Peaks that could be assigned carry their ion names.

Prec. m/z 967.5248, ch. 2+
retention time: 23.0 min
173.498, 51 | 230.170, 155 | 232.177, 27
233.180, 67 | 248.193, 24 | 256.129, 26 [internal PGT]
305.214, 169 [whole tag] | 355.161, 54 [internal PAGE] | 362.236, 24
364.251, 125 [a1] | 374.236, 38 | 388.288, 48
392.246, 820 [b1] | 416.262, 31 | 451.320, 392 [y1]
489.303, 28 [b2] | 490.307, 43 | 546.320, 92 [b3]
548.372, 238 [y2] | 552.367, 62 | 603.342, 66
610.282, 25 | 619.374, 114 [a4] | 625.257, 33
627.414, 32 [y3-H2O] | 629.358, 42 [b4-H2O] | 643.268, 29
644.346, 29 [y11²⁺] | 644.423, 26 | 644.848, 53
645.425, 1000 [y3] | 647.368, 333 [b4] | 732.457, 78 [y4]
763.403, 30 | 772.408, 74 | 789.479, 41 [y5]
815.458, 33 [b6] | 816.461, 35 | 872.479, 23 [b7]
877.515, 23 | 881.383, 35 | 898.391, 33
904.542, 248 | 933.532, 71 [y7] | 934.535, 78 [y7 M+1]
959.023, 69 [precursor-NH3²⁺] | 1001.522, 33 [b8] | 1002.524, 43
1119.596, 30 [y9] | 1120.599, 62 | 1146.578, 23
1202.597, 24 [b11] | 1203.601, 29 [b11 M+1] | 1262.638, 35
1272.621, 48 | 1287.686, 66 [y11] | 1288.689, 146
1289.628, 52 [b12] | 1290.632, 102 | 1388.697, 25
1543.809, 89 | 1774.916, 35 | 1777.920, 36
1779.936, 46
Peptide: [+304.2071]-SPGTPAGEGSGSPPK[+304.2071] 0.99
PTMs: a TMTpro tag on the N-terminus and a TMTpro tag on K15; Elemental formula: C71[13C]14H138N18[15N]4O28; Error: -2.7 ppm; Explained intensity: 68%; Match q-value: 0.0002; From protein: Alpha-adducin (Add1, Q63028); Residues: 355-369; Protein's organism: Rattus norvegicus; Order not fixed by the main ion series: P5-A6, G9-S10

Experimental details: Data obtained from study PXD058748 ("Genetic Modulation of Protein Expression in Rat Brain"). This sample is of Rattus norvegicus origin. Recorded for this sample: material: whole brain. Protein cleavage by trypsin. Instrument: Orbitrap Fusion; fragmentation: HCD.